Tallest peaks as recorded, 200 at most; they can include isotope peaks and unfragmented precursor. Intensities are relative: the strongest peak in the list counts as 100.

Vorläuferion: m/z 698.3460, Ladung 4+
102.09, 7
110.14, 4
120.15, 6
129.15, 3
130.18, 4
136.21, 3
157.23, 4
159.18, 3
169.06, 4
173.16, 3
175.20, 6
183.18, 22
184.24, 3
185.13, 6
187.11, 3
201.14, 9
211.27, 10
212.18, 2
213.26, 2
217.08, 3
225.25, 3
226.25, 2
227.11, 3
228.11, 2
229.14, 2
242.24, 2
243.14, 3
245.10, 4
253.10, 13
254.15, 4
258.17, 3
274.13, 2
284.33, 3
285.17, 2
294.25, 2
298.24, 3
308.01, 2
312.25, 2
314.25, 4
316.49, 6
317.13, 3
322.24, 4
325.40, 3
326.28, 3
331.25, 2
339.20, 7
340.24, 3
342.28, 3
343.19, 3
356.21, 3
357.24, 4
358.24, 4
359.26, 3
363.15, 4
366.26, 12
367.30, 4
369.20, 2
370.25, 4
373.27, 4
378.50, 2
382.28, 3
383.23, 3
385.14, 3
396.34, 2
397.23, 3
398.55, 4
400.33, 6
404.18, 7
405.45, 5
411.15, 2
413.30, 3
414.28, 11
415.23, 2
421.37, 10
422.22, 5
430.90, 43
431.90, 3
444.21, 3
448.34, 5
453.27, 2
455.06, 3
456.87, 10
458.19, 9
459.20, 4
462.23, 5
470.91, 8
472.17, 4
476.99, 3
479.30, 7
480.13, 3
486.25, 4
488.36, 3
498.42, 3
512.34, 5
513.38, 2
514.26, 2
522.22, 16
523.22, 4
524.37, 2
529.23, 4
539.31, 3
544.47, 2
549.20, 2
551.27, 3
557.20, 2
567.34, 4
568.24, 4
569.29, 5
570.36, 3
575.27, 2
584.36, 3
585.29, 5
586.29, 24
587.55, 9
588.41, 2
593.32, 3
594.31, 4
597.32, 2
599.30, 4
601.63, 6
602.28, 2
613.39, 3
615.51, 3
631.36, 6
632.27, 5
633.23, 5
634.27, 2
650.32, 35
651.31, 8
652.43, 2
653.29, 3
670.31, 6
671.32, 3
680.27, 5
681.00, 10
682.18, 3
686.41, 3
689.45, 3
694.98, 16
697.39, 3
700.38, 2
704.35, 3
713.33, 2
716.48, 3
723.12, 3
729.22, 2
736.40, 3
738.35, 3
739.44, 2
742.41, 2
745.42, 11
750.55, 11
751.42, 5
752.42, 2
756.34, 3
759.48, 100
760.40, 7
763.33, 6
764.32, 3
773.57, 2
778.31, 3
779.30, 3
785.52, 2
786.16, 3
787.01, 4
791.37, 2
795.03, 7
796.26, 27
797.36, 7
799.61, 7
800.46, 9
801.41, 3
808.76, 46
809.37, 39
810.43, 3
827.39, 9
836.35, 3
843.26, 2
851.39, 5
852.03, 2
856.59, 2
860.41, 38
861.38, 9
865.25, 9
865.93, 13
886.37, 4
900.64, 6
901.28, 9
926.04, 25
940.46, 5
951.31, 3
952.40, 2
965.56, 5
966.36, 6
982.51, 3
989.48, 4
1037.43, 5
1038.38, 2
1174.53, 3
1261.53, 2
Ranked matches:
- KRDEINAIMEDTLSHAFDEIVTSR	highly likely
- DHLLDELDHNWEVLAEPIQTVM[+15.9949]R selected as M+1	less likely
Another sequence also explains some of the peaks.
Modifications: none; Formula: C118H192N34O42S; Error: -3.8 ppm; Intensity explained: 16%; Backbone bonds with an ion: 10 of 23; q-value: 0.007; Source protein: Uncharacterized protein (SPN3US_0262, G5DF05); Protein positions: 367-390; Protein's organism: Salmonella phage; Observed mass: 2789.355 Da; Order not shown by the fragments: K1-D3, I5-A7, D11-S14, H15-D18, E19-I20, V21-S23
Assigned peaks (best match): 175.20: y1+, 462.23: y4+, 704.35: y6+, 796.26: y14++, 860.41: y15++, 926.04: y16++, 400.33: b3+, 529.23: b4+, 827.39: b7+, 414.28: b7++, 940.46: b8+, 808.76: b14++, 110.14: imm H, 120.15: imm F

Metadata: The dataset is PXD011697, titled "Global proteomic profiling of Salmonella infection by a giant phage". Source organism: Salmonella phage SPN3US. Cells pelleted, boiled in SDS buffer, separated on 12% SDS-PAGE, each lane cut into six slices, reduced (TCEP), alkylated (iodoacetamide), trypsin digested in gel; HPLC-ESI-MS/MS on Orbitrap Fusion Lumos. The protease here was trypsin. Source instrument: Orbitrap Fusion Lumos. The fragment scans are low resolution (about ±0.5 m/z).